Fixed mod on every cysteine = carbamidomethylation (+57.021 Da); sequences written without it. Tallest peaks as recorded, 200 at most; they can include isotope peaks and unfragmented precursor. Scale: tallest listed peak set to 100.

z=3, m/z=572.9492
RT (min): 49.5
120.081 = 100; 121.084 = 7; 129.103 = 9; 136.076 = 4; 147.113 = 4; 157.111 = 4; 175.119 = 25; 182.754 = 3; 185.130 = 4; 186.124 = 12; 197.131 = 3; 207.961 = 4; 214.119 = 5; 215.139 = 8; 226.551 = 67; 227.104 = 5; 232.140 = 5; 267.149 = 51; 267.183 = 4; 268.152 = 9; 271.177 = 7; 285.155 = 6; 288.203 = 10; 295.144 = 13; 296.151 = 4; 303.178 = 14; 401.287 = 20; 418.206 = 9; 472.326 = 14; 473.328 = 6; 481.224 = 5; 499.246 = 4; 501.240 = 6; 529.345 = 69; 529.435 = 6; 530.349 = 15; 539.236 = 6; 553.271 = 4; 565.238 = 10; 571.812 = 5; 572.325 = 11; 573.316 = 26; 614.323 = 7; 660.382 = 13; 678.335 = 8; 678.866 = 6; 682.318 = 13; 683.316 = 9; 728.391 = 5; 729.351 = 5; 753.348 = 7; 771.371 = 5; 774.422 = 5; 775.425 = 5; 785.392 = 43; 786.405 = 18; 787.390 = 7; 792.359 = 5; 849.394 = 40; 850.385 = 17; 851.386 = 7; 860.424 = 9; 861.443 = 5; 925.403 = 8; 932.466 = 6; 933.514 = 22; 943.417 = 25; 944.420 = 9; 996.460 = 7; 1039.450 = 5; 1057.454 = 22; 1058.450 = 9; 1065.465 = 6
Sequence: ELDRGEAGDNMGALLR
ID confidence: confident, 99%
Alternatives: none found
Mods: none | Formula: C69H117N23O26S | Matched intensity: 37% | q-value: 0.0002 | Observed mass: 1715.826 Da | Stretches of unproven order: E1-A7, G8-D9
Peak assignments: 175.119 -> y(1), 288.203 -> y(2), 401.287 -> y(3), 472.326 -> y(4), 529.345 -> y(5), 660.382 -> y(6), 774.422 -> y(7), 771.371 -> b(7), 943.417 -> b(9), 1057.454 -> b(10), 271.177 -> y(2)-NH3, 729.351 -> y(14)-NH3^2+, 785.392 -> y(15)-H2O^2+, 553.271 -> b(5)-H2O, 682.318 -> b(6)-H2O, 753.348 -> b(7)-H2O, 925.403 -> b(9)-H2O, 1039.450 -> b(10)-H2O, 215.139 -> a(2), 473.328 -> y(4) isotope, 530.349 -> y(5) isotope, 683.316 -> b(6)-H2O isotope, 944.420 -> b(9) isotope, 1058.450 -> b(10) isotope
Further peaks fit a co-eluting peptide: FFGNLM[+15.9949]DAGR [z=2] - 232.140 -> y(2), 295.144 -> b(2), 303.178 -> y(3), 418.206 -> y(4), 565.238 -> y(5), 996.460 -> y(9)

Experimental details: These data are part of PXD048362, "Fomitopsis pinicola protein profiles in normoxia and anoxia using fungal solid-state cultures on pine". Source species: Fomitopsis pinicola. Shotgun proteomics compared the brown-rot fungus Fomitopsis pinicola grown in solid-state culture on pine wood under normoxia (air) and anoxia (nitrogen). The aim was to characterise the molecular changes, including wood-degrading enzymes, induced by each atmosphere. The digesting enzyme was trypsin. Instrument of acquisition: Orbitrap Exploris 480.